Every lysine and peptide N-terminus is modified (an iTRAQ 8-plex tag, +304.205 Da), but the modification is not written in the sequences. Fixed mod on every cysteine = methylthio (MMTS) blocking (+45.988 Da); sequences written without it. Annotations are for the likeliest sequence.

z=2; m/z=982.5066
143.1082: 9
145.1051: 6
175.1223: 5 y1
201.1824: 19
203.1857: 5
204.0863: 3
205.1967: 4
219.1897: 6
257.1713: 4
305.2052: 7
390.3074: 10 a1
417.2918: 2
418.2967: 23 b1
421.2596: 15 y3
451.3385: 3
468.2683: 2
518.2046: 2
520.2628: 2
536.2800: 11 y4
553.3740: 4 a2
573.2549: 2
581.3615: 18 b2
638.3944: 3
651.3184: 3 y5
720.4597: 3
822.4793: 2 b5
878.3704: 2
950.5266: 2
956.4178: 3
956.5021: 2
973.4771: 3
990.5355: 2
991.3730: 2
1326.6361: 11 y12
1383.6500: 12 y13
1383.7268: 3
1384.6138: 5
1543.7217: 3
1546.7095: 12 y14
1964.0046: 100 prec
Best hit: LYGPSSVSFADDFVR (prob. 0.99)
Modifications: only the fixed ones
Molecular formula: C83[13C]7H134N21[15N]O27
Matched intensity: 67%
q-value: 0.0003
Source protein: Serpin H1 (SERPINH1, P50454)
Protein positions: 134-148
Taxon: Homo sapiens

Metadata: The sample under study is from Homo sapiens. Conditions of this sample: strain: Calu-3; material: cells. Digestion of the proteins employed trypsin. The mass spectrometer was TripleTOF 5600.